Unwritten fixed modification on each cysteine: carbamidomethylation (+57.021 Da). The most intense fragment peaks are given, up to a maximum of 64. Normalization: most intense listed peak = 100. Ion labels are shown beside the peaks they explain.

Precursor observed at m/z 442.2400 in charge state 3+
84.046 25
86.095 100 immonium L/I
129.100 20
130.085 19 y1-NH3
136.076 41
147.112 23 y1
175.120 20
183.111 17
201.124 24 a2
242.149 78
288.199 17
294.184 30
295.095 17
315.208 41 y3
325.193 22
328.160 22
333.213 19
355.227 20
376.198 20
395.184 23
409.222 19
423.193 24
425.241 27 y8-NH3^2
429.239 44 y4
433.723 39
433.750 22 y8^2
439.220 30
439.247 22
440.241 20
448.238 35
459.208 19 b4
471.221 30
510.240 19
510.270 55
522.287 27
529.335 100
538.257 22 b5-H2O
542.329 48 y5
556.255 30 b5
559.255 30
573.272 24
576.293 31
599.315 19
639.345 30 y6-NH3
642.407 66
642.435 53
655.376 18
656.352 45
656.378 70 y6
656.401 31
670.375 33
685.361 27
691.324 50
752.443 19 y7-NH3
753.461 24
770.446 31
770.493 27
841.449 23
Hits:
#1 EVTEPLNLNPAK, 0.99
Theoretical neutral mass: 1323.7034 Da
Matched intensity: 29%
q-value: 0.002
From protein: N-acylneuraminate cytidylyltransferase (CMAS, Q8NFW8)
Location: 189-200
Species: Homo sapiens
Precursor neutral mass: 1323.698 Da
Order taken from the database: E1-E4, P10-A11

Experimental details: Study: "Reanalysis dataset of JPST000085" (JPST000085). Origin (species): Homo sapiens. Deep single-shot proteome profiling of a human induced pluripotent stem cell line using a two-meter monolithic silica C18 capillary column without prefractionation. There are no experimental groups; runs appear to be repeated analyses of three samples. Sample conditions: strain: 585A1 induced pluripotent stem cell line; material: cells. Proteins were digested with trypsin. MS/MS acquired on TripleTOF 5600.